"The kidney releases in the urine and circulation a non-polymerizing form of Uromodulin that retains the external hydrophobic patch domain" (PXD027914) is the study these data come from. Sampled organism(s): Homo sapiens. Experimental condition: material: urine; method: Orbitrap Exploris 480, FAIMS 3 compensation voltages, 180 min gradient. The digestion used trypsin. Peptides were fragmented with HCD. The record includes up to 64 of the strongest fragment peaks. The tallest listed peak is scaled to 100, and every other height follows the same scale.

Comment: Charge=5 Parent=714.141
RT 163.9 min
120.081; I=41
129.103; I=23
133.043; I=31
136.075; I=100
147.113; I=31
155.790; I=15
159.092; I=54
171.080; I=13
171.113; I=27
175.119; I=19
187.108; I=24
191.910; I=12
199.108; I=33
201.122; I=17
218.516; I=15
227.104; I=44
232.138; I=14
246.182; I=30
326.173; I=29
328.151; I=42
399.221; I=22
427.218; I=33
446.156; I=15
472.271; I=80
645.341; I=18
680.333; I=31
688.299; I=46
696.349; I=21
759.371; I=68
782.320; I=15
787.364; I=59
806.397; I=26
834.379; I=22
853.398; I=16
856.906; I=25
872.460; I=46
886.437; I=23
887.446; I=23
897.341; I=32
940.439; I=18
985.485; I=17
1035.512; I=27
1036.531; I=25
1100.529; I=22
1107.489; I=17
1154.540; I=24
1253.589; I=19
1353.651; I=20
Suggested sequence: TPEVTC(cam)VVVDVSQDDPEVQFTWYINNEQVR (prob. 0.90)
PTMs: carbamidomethylation on C6; Explained intensity: 61%; Bonds covered: 13 of 29; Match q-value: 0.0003; Order taken from the database: T1-P2, T5-C6, V11-W22, N26-V29
Labelled peaks:
120.081 → immonium F
133.043 → immonium C(cam)
136.075 → immonium Y
159.092 → immonium W
171.113 → a2
175.119 → y1
187.108 → internal-VS
199.108 → b2
201.122 → internal-VT
227.104 → internal-PE
326.173 → internal-PEV
328.151 → b3
399.221 → a4
427.218 → b4
645.341 → y5
688.299 → b6
759.371 → y6
787.364 → b7
872.460 → y7
886.437 → b8
887.446 → b8 isotope
985.485 → b9
1035.512 → y8
1100.529 → b10